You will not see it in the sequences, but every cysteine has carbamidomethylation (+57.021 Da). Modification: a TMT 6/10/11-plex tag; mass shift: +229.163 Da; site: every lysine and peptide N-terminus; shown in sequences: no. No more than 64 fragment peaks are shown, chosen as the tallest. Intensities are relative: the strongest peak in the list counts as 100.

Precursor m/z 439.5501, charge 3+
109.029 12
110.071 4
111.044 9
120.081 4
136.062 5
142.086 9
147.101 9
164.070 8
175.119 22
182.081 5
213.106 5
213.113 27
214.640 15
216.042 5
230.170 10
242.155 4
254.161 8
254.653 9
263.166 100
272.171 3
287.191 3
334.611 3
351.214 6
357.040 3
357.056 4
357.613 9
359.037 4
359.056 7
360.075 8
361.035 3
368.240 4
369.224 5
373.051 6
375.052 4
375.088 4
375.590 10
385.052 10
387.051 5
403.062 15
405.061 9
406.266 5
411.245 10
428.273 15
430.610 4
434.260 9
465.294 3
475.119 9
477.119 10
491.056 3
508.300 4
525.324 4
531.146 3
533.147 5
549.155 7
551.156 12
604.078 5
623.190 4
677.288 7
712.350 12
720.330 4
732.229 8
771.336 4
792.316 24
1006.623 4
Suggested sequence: GFY(+79.97)DPPRR, 99%
Mods: phosphorylation on Y3
Formula: C54[13C]4H87N15[15N]O17P
Calculated monoisotopic mass: 1315.6277 Da
Error: +0.6 ppm
Bonds covered: 6 of 7
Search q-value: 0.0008
Protein: Heterogeneous nuclear ribonucleoprotein H3 (HNRNPH3, P31942)
Protein positions: 98-105
Species: Homo sapiens
Precursor neutral mass: 1315.628 Da
Order taken from the database: P6-R7
Fragment annotation: immonium F at 120.081; y1 at 175.119; y3 2+ at 214.640; immonium Y(ph) at 216.042; tag ion at 230.170; int(PR) at 254.161; y4-NH3 2+ at 254.653; y4 2+ at 263.166; b1 at 287.191; int(PPR) at 351.214; a2 at 406.266; y3-NH3 at 411.245; y3 at 428.273; b2 at 434.260; y4-NH3 at 508.300; y4 at 525.324; b3 at 677.288; b4 at 792.316

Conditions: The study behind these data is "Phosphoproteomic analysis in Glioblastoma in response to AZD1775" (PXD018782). Species: Homo sapiens. Conditions of this sample: strain: patient-derived xenograft line GBM84; material: glioblastoma xenograft tumour tissue; health: glioblastoma; method: TMT10plex labelling. Proteolysis: trypsin. Fragmentation by HCD.